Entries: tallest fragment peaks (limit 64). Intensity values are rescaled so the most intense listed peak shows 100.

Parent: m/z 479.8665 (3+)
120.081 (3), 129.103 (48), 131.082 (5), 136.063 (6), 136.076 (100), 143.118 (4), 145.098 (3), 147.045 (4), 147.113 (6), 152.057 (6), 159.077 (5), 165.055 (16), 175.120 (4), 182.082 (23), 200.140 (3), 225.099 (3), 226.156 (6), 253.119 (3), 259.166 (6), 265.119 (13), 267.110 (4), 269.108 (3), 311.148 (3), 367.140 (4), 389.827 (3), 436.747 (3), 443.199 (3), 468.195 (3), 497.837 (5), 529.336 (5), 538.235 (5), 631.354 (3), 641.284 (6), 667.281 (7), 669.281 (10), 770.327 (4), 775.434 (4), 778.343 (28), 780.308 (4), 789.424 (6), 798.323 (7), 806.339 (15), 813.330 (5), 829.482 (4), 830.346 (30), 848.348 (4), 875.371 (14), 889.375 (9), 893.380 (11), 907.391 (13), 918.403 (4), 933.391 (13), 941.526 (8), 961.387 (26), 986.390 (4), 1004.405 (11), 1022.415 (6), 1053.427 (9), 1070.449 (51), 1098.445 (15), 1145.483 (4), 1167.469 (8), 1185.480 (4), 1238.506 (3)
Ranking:
- YEHERDMHSAY (99%)
Mods: none
Molecular formula: C61H84N18O21S
Monoisotopic mass: 1436.5779 Da
Precursor error: -0.2 ppm
Backbone bonds with an ion: 6 of 10
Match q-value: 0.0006
From protein: U1 small nuclear ribonucleoprotein 70 kDa (SNRNP70, P08621)
Position in protein: 151-161
Organism: Homo sapiens
Neutral mass: 1436.578 Da
Order not fixed by the main ion series: Y1-E2, H3-D6
Fragment matches:
120.081 3 none
129.103 48 none
131.082 5 none
136.063 6 none
136.076 100 imm. Y
143.118 4 none
145.098 3 none
147.045 4 none
147.113 6 none
152.057 6 none
159.077 5 none
165.055 16 none
175.120 4 none
182.082 23 y1
200.140 3 none
225.099 3 none
226.156 6 none
253.119 3 y2
259.166 6 none
265.119 13 a2
267.110 4 none
269.108 3 none
311.148 3 none
367.140 4 none
389.827 3 none
436.747 3 none
443.199 3 none
468.195 3 none
497.837 5 none
529.336 5 none
538.235 5 none
631.354 3 none
641.284 6 none
667.281 7 none
669.281 10 none
770.327 4 none
775.434 4 none
778.343 28 none
780.308 4 none
789.424 6 none
798.323 7 none
806.339 15 none
813.330 5 none
829.482 4 none
830.346 30 b6
848.348 4 none
875.371 14 none
889.375 9 none
893.380 11 none
907.391 13 none
918.403 4 none
933.391 13 a7
941.526 8 none
961.387 26 b7
986.390 4 none
1004.405 11 none
1022.415 6 none
1053.427 9 none
1070.449 51 a8
1098.445 15 b8
1145.483 4 y9
1167.469 8 b9-H2O
1185.480 4 b9
1238.506 3 b10-H2O

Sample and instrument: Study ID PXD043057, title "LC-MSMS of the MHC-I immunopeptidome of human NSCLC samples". The sample analysed here came from Homo sapiens. Sample conditions: material: lung tumor tissue; clinical group: non-small cell lung carcinoma; extract: MHC class I immunoprecipitation (W6/32), eluted peptides. No protease was used to prepare these peptides. Mass spectrometer used: orbitrap.